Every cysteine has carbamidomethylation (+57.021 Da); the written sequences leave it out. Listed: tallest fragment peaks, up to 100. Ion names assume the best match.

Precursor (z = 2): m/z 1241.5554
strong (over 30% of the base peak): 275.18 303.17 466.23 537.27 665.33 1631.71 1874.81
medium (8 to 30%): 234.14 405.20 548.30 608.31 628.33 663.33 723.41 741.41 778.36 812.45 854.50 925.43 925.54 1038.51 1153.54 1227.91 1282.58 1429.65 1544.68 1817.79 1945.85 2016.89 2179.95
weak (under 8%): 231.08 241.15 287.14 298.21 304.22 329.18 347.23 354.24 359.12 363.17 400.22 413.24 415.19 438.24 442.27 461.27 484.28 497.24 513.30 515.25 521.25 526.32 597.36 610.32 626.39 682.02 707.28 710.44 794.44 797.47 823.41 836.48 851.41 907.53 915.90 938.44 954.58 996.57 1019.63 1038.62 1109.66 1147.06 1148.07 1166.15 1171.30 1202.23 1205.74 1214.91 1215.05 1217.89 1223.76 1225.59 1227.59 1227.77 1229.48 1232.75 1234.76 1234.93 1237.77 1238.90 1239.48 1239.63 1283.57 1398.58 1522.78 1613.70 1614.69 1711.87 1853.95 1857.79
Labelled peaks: 234.14 (y2), 347.23 (y3), 461.27 (y4), 548.30 (y5), 663.33 (y6), 778.36 (y7), 925.43 (y8), 1038.51 (y9), 1153.54 (y10), 1282.58 (y11), 1429.65 (y12), 1544.68 (y13), 1631.71 (y14), 1817.79 (y15), 1874.81 (y16), 1945.85 (y17), 2016.89 (y18), 2179.95 (y19), 303.17 (b2), 466.23 (b3), 537.27 (b4), 608.31 (b5), 665.33 (b6), 851.41 (b7), 938.44 (b8), 1613.70 (y14-H2O), 1614.69 (y14-NH3), 1857.79 (y16-NH3), 275.18 (a2), 438.24 (a3), 823.41 (a7), 363.17 (internal YAAG)
Candidate: (+26)-IYYAAGWSDFEDLFDDSNISK
Estimated probability: 0.90
PTMs: an acetaldehyde adduct on the N-terminus; Calculated mass: 2481.1012 Da; Precursor mass error: -2.0 ppm; Protein: Sll0051 protein (sll0051, Q55162); Neutral mass: 2481.096 Da

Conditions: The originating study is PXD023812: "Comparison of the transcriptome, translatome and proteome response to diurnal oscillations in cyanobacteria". This one is from Synechocystis sp. PCC 6803 substr. GT-I. Experimental condition: strain: PCC 6803 substrain GT-I; material: cells; medium: BG-11; setting: turbidostat photobioreactor, artificial day-night light regime, 7% CO2. Digestion was done with trypsin. Fragmentation: HCD; instrument: Q Exactive HF.